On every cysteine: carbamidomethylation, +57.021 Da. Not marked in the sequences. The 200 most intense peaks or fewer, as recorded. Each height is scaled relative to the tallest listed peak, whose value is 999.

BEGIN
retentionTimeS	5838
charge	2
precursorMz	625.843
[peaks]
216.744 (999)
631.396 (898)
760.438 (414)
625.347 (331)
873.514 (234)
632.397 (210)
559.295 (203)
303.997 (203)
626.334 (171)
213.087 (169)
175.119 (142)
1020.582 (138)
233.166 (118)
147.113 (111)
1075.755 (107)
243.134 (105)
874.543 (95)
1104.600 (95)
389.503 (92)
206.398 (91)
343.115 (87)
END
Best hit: ETFLEPFVLR, very high
Mods: none
Elemental formula: C60H91N13O16
Calculated mass: 1249.6707 Da
Bonds covered: 5 of 9
Protein match: protein-tyrosine-phosphatase (ptprga, A0A1B1LZI1)
Precursor neutral mass: 1249.671 Da
Annotated peaks: 175.12 = y1 | 213.09 = b2-H2O | 243.13 = LE internal | 631.40 = y5 | 632.40 = y5 13C | 760.44 = y6 | 873.51 = y7 | 1020.58 = y8 | 1104.60 = y9-NH3

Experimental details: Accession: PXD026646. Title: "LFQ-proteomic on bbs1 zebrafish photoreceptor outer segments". Sample organism: Danio rerio. Experimental condition: material: photoreceptor outer segments (retina); genotype: bbs1 knockout; time: adult, 5 months; extract: sucrose gradient enriched outer segments. The digest was prepared with trypsin. Acquisition details: instrument Q Exactive HF, fragmentation HCD.